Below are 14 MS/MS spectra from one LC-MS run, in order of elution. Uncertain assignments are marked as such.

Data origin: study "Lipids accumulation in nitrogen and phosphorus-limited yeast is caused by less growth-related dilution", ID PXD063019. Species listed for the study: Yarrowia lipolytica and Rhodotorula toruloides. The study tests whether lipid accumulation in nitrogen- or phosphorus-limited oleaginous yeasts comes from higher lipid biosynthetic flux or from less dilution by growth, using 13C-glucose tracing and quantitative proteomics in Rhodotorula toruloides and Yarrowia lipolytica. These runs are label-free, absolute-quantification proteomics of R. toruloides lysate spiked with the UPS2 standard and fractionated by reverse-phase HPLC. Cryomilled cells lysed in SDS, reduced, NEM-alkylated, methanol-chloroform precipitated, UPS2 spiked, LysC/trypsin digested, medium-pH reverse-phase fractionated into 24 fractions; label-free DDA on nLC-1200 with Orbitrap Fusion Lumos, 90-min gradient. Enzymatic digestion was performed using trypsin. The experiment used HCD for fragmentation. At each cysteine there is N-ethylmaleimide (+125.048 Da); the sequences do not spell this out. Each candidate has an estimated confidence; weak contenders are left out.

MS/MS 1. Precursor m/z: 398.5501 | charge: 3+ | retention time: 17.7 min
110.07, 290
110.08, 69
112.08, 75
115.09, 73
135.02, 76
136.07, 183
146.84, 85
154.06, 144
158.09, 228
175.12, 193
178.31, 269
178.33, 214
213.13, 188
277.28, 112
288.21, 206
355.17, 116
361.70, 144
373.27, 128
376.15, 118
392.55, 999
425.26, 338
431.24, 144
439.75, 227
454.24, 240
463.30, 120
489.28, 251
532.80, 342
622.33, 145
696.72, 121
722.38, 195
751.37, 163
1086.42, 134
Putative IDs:
1. EASRPDLHLR (confidence 0.70)
Interpreted peaks: 175.12: y1; 425.26: y3; 213.13: y3(2+); 532.80: y9(2+); 158.09: y1-NH3; 751.37: b7-H2O; 392.55: p-H2O(3+); 110.07: immonium H

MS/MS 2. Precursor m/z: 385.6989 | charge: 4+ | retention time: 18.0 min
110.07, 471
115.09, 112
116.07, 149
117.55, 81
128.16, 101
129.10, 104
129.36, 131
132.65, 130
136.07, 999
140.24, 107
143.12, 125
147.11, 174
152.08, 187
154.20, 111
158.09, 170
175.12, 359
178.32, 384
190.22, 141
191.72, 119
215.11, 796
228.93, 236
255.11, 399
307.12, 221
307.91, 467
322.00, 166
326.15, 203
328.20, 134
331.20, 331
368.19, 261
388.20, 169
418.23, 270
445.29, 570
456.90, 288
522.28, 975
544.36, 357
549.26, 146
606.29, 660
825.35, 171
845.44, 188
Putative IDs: unknown

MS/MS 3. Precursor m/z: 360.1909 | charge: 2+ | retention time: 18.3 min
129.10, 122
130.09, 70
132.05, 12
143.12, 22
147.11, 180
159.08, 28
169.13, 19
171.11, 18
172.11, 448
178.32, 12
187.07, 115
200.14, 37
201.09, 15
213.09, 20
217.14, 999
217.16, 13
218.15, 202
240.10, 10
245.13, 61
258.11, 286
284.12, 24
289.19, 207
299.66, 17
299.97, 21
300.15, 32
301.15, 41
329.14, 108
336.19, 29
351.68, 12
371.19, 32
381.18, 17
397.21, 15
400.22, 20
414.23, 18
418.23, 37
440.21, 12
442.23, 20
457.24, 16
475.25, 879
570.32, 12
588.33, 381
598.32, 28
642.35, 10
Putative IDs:
1. MIGEAAK (confidence 0.98)
Interpreted peaks: 147.11: y1; 218.15: y2; 289.19: y3; 418.23: y4; 475.25: y5; 588.33: y6; 245.13: b2; 129.10: y1-H2O; 130.09: y1-NH3; 200.14: y2-H2O; 400.22: y4-H2O; 457.24: y5-H2O; 570.32: y6-H2O; 217.14: a2; 351.68: p-NH3(2+); 143.12: IG-CO internal; 159.08: GE-CO internal; 171.11: IG internal; 187.07: GE internal; 201.09: EA internal; 240.10: GEA-H2O internal; 258.11: GEA internal; 300.15: IGE internal; 329.14: GEAA internal; 371.19: IGEA internal

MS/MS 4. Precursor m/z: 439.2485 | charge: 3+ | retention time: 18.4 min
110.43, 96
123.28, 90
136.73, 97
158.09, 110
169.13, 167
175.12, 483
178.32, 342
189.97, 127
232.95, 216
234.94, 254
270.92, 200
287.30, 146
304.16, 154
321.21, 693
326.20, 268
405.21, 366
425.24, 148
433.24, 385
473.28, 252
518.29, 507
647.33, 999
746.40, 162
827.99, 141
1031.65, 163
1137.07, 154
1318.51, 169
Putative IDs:
1. STRKPVELTER (confidence 0.98)
Interpreted peaks: 175.12: y1; 405.21: y3; 518.29: y4; 647.33: y5; 746.40: y6; 473.28: b4; 158.09: y1-NH3; 326.20: b6-H2O(2+); 433.24: p-H2O(3+)

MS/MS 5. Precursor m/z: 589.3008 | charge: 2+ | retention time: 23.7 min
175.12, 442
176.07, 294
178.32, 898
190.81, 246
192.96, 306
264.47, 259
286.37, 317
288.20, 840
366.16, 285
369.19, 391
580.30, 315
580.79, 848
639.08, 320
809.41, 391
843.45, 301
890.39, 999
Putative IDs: unassigned

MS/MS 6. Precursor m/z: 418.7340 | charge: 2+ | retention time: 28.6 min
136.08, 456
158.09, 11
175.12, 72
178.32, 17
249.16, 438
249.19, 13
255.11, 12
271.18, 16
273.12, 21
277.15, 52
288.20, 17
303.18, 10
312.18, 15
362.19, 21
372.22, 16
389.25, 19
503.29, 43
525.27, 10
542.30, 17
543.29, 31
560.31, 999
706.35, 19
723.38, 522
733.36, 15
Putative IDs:
1. LYGNTLR (confidence 0.99)
Interpreted peaks: 175.12: y1; 288.20: y2; 389.25: y3; 503.29: y4; 560.31: y5; 723.38: y6; 362.19: y6(2+); 277.15: b2; 158.09: y1-NH3; 271.18: y2-NH3; 372.22: y3-NH3; 542.30: y5-H2O; 543.29: y5-NH3; 706.35: y6-NH3; 249.16: a2; 255.11: GNT-H2O internal; 273.12: GNT internal; 136.08: immonium Y

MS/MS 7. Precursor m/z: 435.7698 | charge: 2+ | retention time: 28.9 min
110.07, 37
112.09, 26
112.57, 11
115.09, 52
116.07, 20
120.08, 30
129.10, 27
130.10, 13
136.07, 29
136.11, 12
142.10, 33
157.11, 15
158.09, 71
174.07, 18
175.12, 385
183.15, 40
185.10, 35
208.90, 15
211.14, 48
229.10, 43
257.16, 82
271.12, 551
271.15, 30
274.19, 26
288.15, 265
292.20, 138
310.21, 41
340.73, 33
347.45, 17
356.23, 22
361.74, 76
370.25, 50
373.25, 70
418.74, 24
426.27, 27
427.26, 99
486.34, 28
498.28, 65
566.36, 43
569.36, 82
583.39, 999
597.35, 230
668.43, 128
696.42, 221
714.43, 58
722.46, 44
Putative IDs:
1. MRPIVVR (confidence 0.95)
Interpreted peaks: 175.12: y1; 274.19: y2; 373.25: y3; 486.34: y4; 583.39: y5; 292.20: y5(2+); 370.25: y6(2+); 288.15: b2; 498.28: b4; 597.35: b5; 696.42: b6; 157.11: y1-H2O; 158.09: y1-NH3; 257.16: y2-NH3; 356.23: y3-NH3; 566.36: y5-NH3; 722.46: y6-NH3; 361.74: y6-NH3(2+); 271.12: b2-NH3; 569.36: a5; 668.43: a6; 427.26: p-NH3(2+); 183.15: PI-CO internal; 211.14: PI internal; 310.21: PIV internal; 112.09: immonium R-NH3

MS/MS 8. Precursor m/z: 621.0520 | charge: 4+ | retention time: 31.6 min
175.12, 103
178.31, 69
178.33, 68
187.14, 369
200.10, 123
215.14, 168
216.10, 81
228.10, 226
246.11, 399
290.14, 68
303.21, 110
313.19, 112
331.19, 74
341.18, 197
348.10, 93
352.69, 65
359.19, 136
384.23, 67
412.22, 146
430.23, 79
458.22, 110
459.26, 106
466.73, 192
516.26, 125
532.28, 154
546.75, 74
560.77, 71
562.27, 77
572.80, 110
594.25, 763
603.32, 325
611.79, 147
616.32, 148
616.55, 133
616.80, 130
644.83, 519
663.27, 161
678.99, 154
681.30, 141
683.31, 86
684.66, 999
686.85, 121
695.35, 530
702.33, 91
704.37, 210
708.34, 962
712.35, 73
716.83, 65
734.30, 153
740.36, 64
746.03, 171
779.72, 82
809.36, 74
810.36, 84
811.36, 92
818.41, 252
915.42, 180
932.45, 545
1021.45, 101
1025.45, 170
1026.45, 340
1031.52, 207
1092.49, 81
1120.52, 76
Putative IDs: none found

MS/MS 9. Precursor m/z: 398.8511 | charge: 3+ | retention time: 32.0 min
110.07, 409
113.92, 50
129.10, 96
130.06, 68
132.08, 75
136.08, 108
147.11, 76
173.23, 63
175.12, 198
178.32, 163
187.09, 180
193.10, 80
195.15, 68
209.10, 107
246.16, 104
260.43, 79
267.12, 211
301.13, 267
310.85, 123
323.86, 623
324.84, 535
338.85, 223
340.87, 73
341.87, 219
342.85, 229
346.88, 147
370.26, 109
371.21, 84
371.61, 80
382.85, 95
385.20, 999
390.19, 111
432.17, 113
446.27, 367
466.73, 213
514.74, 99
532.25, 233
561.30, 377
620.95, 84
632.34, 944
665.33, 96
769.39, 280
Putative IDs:
1. MMYHADSLAR (confidence 0.99)
Interpreted peaks: 175.12: y1; 246.16: y2; 446.27: y4; 561.30: y5; 632.34: y6; 769.39: y7; 385.20: y7(2+); 466.73: y8(2+); 532.25: y9(2+); 209.10: HA internal; 301.13: YH internal; 432.17: MYH internal; 110.07: immonium H; 136.08: immonium Y

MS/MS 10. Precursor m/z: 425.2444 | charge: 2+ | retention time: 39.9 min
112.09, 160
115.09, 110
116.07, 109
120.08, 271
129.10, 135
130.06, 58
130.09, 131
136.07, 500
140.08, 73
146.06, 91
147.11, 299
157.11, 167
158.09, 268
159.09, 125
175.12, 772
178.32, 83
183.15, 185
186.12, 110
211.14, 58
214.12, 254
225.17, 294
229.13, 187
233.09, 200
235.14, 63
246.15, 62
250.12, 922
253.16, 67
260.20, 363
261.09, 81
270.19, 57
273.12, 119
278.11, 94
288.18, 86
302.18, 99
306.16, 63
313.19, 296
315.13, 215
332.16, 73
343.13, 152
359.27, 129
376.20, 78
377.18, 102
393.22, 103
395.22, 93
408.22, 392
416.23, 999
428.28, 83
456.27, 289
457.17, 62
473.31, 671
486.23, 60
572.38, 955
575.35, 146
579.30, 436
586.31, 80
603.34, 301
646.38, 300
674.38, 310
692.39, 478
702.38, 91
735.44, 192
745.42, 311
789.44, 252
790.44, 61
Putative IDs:
1. NYVNVLK (confidence 0.95)
Interpreted peaks: 147.11: y1; 260.20: y2; 359.27: y3; 473.31: y4; 572.38: y5; 735.44: y6; 278.11: b2; 377.18: b3; 129.10: y1-H2O; 130.09: y1-NH3; 456.27: y4-NH3; 261.09: b2-NH3; 250.12: a2; 416.23: p-H2O(2+); 313.19: VNV internal; 136.07: immonium Y

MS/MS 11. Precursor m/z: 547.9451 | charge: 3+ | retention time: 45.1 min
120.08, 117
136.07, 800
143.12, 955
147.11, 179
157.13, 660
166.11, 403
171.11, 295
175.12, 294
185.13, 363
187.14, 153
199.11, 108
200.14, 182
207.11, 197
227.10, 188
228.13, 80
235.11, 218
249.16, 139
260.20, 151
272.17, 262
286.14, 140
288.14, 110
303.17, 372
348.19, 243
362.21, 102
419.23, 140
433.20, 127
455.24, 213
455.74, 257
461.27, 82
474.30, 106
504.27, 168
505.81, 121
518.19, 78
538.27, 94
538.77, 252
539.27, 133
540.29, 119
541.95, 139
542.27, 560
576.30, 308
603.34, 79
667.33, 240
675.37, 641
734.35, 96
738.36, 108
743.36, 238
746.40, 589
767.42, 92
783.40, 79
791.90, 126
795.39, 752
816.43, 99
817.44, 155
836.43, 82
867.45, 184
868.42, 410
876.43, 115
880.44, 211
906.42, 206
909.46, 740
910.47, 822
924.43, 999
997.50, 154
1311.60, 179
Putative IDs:
1. RGFFGFASSQPERR (confidence 0.45)
Interpreted peaks: 175.12: y1; 166.11: y2(2+); 539.27: y9(2+); 743.36: y13(2+); 783.40: b7; 1311.60: b12; 734.35: b13(2+); 540.29: y4-NH3; 541.95: p-H2O(3+); 542.27: p-NH3(3+); 120.08: immonium F
Probably mixed in: ALYAVDVAGSK, charge 2, m/z 547.30; its peaks: 147.11: y1; 185.13: b2; 348.19: b3; 419.23: b4; 461.27: y5; 576.30: y6; 675.37: y7; 746.40: y8; 909.46: y9

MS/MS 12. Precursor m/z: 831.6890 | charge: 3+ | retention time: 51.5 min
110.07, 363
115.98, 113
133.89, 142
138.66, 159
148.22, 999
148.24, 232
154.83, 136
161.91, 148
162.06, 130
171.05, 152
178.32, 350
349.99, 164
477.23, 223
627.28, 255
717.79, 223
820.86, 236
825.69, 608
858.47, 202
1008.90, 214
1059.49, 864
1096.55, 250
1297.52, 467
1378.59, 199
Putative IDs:
1. ARDDCFLLHGSNADSSSDSQDK (confidence 0.60)
Interpreted peaks: 477.23: y4; 717.79: y14(2+); 1059.49: b8; 627.28: b10(2+); 820.86: b14(2+); 825.69: p-H2O(3+); 110.07: immonium H

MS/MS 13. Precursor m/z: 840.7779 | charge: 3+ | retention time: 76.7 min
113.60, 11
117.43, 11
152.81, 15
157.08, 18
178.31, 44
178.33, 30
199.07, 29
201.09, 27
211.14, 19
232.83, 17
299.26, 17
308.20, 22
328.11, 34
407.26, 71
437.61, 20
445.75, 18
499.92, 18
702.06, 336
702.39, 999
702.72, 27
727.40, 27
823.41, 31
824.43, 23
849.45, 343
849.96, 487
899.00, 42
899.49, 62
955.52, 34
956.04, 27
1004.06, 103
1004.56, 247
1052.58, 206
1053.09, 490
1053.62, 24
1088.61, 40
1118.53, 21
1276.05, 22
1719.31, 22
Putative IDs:
1. ESEAPPLVPFPYNVARPPVSPTR (confidence 0.90)
Interpreted peaks: 727.40: y13(2+); 849.45: y15(2+); 955.52: y17(2+); 1004.06: y18(2+); 1052.58: y19(2+); 823.41: b8; 199.07: b2-H2O; 328.11: b3-H2O; 308.20: PPL internal; 407.26: PPLV internal; 849.96: y15(2+) M+1; 1053.09: y19(2+) M+1

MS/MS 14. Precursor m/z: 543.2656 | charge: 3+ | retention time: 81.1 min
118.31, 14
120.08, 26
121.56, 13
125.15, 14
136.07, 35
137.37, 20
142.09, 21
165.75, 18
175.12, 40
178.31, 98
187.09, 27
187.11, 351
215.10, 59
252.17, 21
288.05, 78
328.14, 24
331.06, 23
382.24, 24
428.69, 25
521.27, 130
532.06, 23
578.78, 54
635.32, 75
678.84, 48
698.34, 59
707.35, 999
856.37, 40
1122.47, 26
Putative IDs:
1. DVGSLDFGFPFRDR (confidence 0.90)
Interpreted peaks: 175.12: y1; 521.27: y8(2+); 578.78: y9(2+); 635.32: y10(2+); 678.84: y11(2+); 707.35: y12(2+); 215.10: b2; 698.34: y12-H2O(2+); 187.11: a2; 120.08: immonium F